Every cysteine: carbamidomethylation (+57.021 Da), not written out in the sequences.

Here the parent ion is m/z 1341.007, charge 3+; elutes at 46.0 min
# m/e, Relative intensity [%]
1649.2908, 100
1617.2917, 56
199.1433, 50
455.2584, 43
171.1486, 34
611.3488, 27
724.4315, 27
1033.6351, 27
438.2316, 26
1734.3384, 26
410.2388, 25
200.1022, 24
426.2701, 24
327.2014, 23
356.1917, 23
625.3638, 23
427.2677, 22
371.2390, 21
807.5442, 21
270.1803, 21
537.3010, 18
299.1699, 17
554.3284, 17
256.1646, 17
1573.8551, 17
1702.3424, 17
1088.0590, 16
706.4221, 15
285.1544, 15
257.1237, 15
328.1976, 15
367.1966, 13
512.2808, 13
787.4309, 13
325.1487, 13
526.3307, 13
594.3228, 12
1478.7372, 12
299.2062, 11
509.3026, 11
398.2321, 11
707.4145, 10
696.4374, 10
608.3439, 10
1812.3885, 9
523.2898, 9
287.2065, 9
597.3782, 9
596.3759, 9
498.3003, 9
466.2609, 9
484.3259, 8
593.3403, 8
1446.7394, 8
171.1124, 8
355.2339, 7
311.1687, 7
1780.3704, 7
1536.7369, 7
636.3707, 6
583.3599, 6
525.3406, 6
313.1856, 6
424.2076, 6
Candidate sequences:
* VVAQGVGIPEDSIFTM[Oxidation]ADRGECVPGEQEPEPILIPRV, probability 90%
Modifications: oxidation on M16
Monoisotopic mass: 4019.9973 Da
Share of listed intensity explained: 74%
Identified fragments:
y29++	1649.2908
y29-CH4SO++	1617.2917
b2	199.1433
b5	455.2584
a2	171.1486
b7	611.3488
b8	724.4315
y9	1033.6351
b5-NH3	438.2316
y31++	1734.3384
internal-AQ	200.1022
internal-GVGI	327.2014
internal-VAQG	356.1917
a5	427.2677
y3	371.2390
y7	807.5442
b3	270.1803
b6-NH3	537.3010
internal-VAQ	299.1699
b6	554.3284
y14	1573.8551
y31-CH4SO++	1702.3424
y19++	1088.0590
b8-H2O	706.4221
internal-QGV	285.1544
internal-AQG	257.1237
y14++	787.4309
a6	526.3307
b7-NH3	594.3228
y26++	1478.7372
y5++	299.2062
b8-NH3	707.4145
a8	696.4374
y33++	1812.3885
y4	484.3259
b7-H2O	593.3403
internal-VA	171.1124

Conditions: The sample was prepared from Homo sapiens. Conditions of this sample: material: urine; clinical group: healthy; extract: protein fraction (ultrafiltration retentate, digested); fraction: fraction 3-5; method: LC-MS/MS, Q Exactive. Ion dissociation was performed by HCD.